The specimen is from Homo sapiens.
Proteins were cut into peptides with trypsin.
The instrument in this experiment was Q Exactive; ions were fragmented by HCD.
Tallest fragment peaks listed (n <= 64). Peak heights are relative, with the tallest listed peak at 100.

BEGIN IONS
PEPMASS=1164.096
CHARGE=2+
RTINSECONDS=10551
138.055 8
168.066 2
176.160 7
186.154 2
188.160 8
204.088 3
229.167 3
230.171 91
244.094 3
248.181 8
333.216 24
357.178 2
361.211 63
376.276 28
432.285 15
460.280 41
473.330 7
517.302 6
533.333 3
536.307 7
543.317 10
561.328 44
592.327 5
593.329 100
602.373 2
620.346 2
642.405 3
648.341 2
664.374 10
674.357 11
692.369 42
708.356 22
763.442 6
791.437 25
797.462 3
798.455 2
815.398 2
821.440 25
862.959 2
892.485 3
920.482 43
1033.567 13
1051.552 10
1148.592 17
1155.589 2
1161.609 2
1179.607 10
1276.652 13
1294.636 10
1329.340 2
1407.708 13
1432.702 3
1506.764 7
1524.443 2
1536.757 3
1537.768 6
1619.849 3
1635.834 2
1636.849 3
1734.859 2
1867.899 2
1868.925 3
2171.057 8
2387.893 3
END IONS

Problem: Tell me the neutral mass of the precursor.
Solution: Neutral mass = 2 × (m/z − 1.00728) = 2326.177 Da.

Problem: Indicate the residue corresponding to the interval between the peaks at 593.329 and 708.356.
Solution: A residue mass of 115.027, that of aspartate (D), matches the observed gap of 115.027.

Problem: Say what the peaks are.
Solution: 376.276 -> y1, 536.307 -> y2, 593.329 -> y3, 708.356 -> y4, 821.440 -> y5, 1051.552 -> y7, 1179.607 -> y8, 1294.636 -> y9, 1536.757 -> y11, 1635.834 -> y12, 361.211 -> b1, 460.280 -> b2, 561.328 -> b3, 692.369 -> b4, 791.437 -> b5, 920.482 -> b6, 1033.567 -> b7, 1148.592 -> b8, 1276.652 -> b9, 1506.764 -> b11, 1619.849 -> b12, 1734.859 -> b13, 543.317 -> b3-H2O, 674.357 -> b4-H2O, 333.216 -> a1, 432.285 -> a2, 533.333 -> a3, 664.374 -> a4, 763.442 -> a5, 892.485 -> a6, 1155.589 -> precursor-NH3++, 244.094 -> int DQ, 357.178 -> int IDQ, 230.171 -> tag ion, 1636.849 -> y12 isotope

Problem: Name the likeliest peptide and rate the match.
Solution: (tmt)-MVTMVEIDQMVIDGC(cam)K(tmt) [firm]

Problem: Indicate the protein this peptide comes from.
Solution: Spermine synthase (SMS, P52788), residues 215 to 230.

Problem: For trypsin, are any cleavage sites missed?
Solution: Missed cleavages: none.

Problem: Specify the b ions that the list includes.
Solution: b1, b2, b3, b4, b5, b6, b7, b8, b9, b11, b12 and b13.

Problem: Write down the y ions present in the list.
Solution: y1, y2, y3, y4, y5, y7, y8, y9, y11 and y12.